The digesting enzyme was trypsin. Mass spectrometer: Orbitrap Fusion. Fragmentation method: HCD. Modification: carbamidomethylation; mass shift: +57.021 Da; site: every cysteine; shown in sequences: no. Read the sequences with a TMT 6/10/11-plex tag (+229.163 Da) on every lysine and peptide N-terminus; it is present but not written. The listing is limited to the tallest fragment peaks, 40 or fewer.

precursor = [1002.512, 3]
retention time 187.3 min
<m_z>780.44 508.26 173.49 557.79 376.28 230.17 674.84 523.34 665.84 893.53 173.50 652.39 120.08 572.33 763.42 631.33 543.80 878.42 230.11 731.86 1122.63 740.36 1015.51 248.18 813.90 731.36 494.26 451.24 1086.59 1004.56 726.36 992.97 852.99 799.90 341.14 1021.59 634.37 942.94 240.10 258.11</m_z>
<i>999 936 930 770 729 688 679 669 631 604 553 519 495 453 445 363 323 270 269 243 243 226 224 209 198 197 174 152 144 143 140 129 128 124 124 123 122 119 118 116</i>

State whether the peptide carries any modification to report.
No, none to report.

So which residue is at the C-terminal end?
Lysine, K.

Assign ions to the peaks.
780.44 -> y4, 508.26 -> b8++, 557.79 -> b9++, 376.28 -> y1, 230.17 -> tag ion, 674.84 -> b11++, 523.34 -> y2, 665.84 -> b11-H2O++, 893.53 -> y5, 652.39 -> y3, 120.08 -> imm(F), 572.33 -> b3, 763.42 -> y4-NH3, 631.33 -> b10++, 878.42 -> b14++, 230.11 -> internal QT, 731.86 -> b12-H2O++ iso1, 1122.63 -> y7, 740.36 -> b12++, 1015.51 -> b8, 813.90 -> b13++, 731.36 -> b12-H2O++, 451.24 -> b7++, 1004.56 -> y6-NH3, 992.97 -> b16++, 1021.59 -> y6, 634.37 -> y3-H2O, 240.10 -> internal EQ-H2O, 258.11 -> internal EQ

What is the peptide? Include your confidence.
#1 RADGANSNVFSMFEQTQIQEFK - 0.99

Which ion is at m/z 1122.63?
The peak at m/z 1122.63 is y7: the last 7 residues (TQIQEFK), charge 1+.